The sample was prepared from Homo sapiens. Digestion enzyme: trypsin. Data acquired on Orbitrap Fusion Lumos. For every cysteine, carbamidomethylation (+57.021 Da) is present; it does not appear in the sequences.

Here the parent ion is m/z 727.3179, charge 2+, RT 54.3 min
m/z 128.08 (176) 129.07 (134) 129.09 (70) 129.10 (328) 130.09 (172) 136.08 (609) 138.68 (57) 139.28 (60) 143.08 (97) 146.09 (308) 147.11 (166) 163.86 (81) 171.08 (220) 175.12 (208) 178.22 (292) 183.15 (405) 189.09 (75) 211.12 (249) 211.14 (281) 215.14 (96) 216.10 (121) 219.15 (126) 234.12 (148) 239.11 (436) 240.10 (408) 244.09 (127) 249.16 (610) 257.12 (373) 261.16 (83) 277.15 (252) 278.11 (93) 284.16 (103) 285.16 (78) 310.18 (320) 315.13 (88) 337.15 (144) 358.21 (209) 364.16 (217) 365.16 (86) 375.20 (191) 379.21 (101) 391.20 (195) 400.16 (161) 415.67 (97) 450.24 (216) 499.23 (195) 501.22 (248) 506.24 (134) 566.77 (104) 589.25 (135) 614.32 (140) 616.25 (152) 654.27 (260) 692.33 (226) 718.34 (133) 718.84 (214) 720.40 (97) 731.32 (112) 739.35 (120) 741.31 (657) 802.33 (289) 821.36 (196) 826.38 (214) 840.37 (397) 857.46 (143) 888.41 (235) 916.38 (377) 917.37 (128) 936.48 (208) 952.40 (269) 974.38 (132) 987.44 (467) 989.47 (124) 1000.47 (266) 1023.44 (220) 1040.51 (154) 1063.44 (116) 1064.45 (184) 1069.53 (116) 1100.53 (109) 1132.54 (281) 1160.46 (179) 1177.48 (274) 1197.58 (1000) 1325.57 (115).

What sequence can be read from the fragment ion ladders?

The precursor sits at m/z 727.3179 with charge 2+, so the neutral mass is 1452.621 Da.

Stepping through the y ions from the C-terminus, beginning from water plus a proton (19.018):
y1 147.11: +128.09 = K
y3 364.16: +217.05 = maybe C(+57.02) + G; order not shown
y4 501.22: +137.06 = H
y5 616.25: +115.03 = D
y6 802.33: +186.08 = W
y7 916.38: +114.05 = N
y8 1063.44: +147.06 = F
y9 1177.48: +114.04 = N
The whole peptide (MH+) lies 276.15 above the last y ion, matching maybe L/I + Y; order not shown

Reading from the N-terminal end, the b series starts at a proton (1.007):
b2 277.15: +276.14 = maybe L/I + Y; order not shown
b3 391.20: +114.05 = N

These singly charged ions give only part of the sequence: (276.14 Da)NFNWDH(217.05 Da)K.

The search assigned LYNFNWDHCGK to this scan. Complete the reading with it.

276.14 = LY (calculated 276.147)
217.05 = C[Carbamidomethyl]G (calculated 217.052)
Total: 1452.624 Da calculated, 1452.621 Da from the precursor.

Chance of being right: 99%
Interpreted peaks: y(1)-H2O = 129.10 | y(1)-NH3 = 130.09 | immonium Y = 136.08 | y(1) = 147.11 | a(2) = 249.16 | b(2) = 277.15 | y(3) = 364.16 | b(3) = 391.20 | y(4) = 501.22 | y(9)^2+ = 589.25 | y(5) = 616.25 | b(10)^2+ = 654.27 | y(6) = 802.33 | b(6)-NH3 = 821.36 | y(7) = 916.38 | y(8) = 1063.44 | y(9)-NH3 = 1160.46 | y(9) = 1177.48
Likely co-fragmented peptide: QQPLFVSGGDDYK/2 at m/z 727.35, with b(2) = 257.12 | y(2) = 310.18 | y(7) = 741.31 | y(8) = 840.37 | b(8) = 857.46 | y(9) = 987.44 | y(10) = 1100.53 | y(11) = 1197.58